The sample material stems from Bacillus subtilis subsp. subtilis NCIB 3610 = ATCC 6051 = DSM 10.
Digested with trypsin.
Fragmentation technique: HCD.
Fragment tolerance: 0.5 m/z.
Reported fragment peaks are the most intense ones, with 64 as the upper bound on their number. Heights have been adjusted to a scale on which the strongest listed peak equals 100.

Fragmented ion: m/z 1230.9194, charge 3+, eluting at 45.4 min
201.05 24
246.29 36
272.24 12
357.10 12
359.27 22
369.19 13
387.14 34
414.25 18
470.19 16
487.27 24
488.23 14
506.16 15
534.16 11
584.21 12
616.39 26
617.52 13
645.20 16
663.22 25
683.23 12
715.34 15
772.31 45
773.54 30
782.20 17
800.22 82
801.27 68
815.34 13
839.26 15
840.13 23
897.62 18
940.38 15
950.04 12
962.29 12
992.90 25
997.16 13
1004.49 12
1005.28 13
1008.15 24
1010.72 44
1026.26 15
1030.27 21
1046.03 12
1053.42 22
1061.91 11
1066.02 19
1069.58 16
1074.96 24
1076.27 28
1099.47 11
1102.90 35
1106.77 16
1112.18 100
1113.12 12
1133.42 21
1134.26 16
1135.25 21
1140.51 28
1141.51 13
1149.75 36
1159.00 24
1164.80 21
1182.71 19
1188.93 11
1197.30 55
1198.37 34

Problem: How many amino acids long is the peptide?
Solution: The peptide is 31 residues long.

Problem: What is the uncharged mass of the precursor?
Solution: That works out to 3689.736 Da: (m/z − 1.00728) × 3.

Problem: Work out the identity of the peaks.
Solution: b2 = 201.05 | y2 = 246.29 | b3 = 272.24 | y3 = 359.27 | b4-18 = 369.19 | b4 = 387.14 | y4 = 487.27 | b5 = 534.16 | y5 = 616.39 | y5 isotope = 617.52 | b6-18 = 645.20 | b6 = 663.22 | y6 = 715.34 | b7 = 800.22 | b16(2+) = 950.04 | y17(2+) = 1030.27 | y26(3+) = 1053.42 | y18(2+) = 1066.02 | b18(2+) = 1076.27 | b10 = 1099.47 | b19(2+) = 1133.42 | y19(2+) = 1159.00 | b20(2+) = 1197.30

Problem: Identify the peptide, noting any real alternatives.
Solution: SLADFEHPDSIYWAHEDHNKPEEEVVEQIVK [firm]

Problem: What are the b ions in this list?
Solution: b2, b3, b4, b5, b6, b7, b10, b16, b18, b19 and b20.

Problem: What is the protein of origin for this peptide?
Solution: Alanine--anticapsin ligase (bacD, P39641), residues 64 to 94.

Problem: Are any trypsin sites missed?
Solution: None.